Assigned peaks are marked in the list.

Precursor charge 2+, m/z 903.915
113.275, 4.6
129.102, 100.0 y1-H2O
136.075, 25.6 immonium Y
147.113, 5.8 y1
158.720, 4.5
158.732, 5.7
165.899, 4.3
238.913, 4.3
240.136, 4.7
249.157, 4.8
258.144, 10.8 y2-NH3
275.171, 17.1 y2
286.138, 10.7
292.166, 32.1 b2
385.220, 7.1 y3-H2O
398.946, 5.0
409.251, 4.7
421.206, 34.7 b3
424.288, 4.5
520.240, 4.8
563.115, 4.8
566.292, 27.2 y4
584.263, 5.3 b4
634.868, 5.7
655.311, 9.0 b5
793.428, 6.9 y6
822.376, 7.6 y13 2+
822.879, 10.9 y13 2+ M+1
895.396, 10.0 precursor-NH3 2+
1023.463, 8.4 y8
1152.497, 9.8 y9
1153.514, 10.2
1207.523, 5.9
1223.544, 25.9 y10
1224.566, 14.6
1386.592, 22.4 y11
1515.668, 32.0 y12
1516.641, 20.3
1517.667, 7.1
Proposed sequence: YKEYAEDDNIYQQK [firm]
Modified residues: none | Cleavages seen: 10 of 13

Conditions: Taxon: Homo sapiens. Fragmentation used: HCD.